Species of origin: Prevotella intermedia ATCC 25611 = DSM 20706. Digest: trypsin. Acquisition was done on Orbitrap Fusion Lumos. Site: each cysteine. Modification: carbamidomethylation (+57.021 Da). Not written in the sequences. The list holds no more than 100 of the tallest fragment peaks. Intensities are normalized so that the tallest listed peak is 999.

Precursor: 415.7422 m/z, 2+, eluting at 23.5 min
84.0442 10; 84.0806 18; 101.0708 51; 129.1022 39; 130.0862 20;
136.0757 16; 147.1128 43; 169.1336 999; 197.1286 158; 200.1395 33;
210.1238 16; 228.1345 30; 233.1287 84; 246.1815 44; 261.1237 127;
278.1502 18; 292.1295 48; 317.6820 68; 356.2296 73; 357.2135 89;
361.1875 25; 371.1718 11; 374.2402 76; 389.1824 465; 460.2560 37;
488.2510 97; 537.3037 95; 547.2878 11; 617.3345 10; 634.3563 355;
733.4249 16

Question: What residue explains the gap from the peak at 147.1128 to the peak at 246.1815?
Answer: The interval measures 99.0687 and matches valine (V), residue mass 99.0684.

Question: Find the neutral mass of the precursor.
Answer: 829.470 Da, from (m/z − 1.00728) × 2.

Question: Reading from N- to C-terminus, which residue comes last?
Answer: Residue: lysine (K).

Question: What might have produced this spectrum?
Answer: PVPYQVK - high, 99%

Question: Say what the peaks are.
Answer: {"y1": 147.1128, "y2": 246.1815, "y3": 374.2402, "y4": 537.3037, "y5": 634.3563, "y5++": 317.6820, "y6": 733.4249, "b2": 197.1286, "y1-H2O": 129.1022, "y1-NH3": 130.0862, "y3-H2O": 356.2296, "y3-NH3": 357.2135, "y5-NH3": 617.3345, "a2": 169.1336, "internal QV-CO": 200.1395, "internal QV": 228.1345, "internal PY-CO": 233.1287, "internal PY": 261.1237, "internal YQ": 292.1295, "internal PYQ": 389.1824, "internal VPYQ": 488.2510, "immonium Q-NH3": 84.0442, "immonium K-NH3": 84.0806, "immonium Q": 101.0708, "immonium Y": 136.0757}

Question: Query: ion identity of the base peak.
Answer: The signal at m/z 169.1336 is annotated a2: the first 2 residues (PV), charge 1+, minus CO.

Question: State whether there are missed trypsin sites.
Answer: None.